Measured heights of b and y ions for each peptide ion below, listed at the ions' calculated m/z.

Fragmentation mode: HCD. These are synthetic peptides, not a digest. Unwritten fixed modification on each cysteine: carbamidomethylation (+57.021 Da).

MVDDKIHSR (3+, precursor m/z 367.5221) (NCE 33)
175.119 91 y1
200.109 10 y3^2+
262.151 36 y2
320.698 19 y5^2+
378.212 17 y6^2+
399.210 100 y3
435.725 23 y7^2+
512.294 84 y4
640.389 17 y5
755.416 15 y6
870.443 13 y7

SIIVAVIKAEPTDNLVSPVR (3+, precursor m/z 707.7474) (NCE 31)
175.119 38 y1
186.124 5 y3^2+
201.123 88 b2
314.207 28 b3
371.240 39 y3
413.276 15 b4
458.272 77 y4
484.313 9 b5
549.301 31 y10^2+
557.341 100 y5
670.425 8 y6
769.930 36 y14^2+
782.951 8 b15^2+
784.468 28 y7
819.465 29 y15^2+
854.983 74 y16^2+
899.495 19 y8
904.517 60 y17^2+
1000.542 16 y9
1024.640 12 b10
1097.595 61 y10
1226.638 17 y11
1297.675 35 y12

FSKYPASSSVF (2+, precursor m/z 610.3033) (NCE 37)
166.086 100 y1
235.108 15 b2
265.155 21 y2
312.163 11 b5^2+
363.203 20 b3
391.198 13 b7^2+
526.266 74 b4
694.356 30 b6
781.388 11 b7
868.420 7 b8
955.452 10 b9

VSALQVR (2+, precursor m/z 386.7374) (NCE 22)
175.119 3 y1
187.108 26 b2
258.145 3 b3
258.169 1 y4^2+
274.187 4 y2
293.687 4 y5^2+
337.203 4 y6^2+
371.229 1 b4
402.246 19 y3
499.287 1 b5
515.330 26 y4
586.367 89 y5
673.399 100 y6

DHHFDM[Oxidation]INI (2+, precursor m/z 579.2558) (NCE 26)
132.102 8 y1
246.145 44 y2
253.093 9 b2
326.627 6 b5^2+
359.229 3 y3
390.152 11 b3
400.145 60 b6^2+
456.687 34 b7^2+
513.709 100 b8^2+
537.220 8 b4
652.247 13 b5
799.283 54 b6
905.419 4 y7
912.367 64 b7
1026.410 21 b8

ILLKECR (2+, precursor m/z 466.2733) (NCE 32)
175.119 4 y1
227.175 35 b2
296.647 13 y4^2+
335.150 17 y2
340.259 1 b3
353.189 28 y5^2+
409.731 33 y6^2+
464.192 28 y3
592.287 58 y4
597.397 1 b5
705.371 100 y5
818.455 21 y6